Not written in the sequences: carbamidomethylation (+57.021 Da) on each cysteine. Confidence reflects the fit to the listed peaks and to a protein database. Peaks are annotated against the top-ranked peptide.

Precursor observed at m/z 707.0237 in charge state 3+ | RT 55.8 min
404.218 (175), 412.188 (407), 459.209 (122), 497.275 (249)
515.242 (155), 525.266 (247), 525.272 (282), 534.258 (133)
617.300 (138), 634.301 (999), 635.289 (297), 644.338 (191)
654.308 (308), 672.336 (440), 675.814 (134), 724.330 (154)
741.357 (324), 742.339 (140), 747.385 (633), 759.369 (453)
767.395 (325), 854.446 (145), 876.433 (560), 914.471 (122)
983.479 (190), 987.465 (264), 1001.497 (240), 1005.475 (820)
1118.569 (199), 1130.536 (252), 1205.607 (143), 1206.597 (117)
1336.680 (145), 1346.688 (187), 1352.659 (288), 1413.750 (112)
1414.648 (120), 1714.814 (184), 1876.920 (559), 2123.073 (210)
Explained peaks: 404.218 is y_3, 459.209 is internal SLEE, 497.275 is a_5, 515.242 is y_4-H2O, 525.266 is b_5, 634.301 is y_5, 654.308 is b_6, 672.336 is internal PANEIF, 747.385 is y_6, 767.395 is b_7, 876.433 is y_7, 914.471 is b_8, 983.479 is b_9-H2O, 987.465 is y_8-H2O, 1001.497 is b_9, 1005.475 is y_8, 1118.569 is y_9, 1205.607 is y_10, 1352.659 is y_11, 1876.920 is y_16
Leading candidate: EIPANEIFSLEELTEEQK (99%)
PTMs: none; Molecular formula: C93H147N21O35; Theoretical neutral mass: 2118.0368 Da; Error: +5.9 ppm; Explained intensity: 63%; Backbone bonds with an ion: 11 of 17; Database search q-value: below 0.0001

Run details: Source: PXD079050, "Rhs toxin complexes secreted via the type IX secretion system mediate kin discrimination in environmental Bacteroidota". organism=Chryseobacterium nematophagum. The sample: material: culture supernatant (secreted proteins); time: overnight culture; extract: TCA precipitation. Digestion enzyme: trypsin. Note that the instrument was timsTOF HT.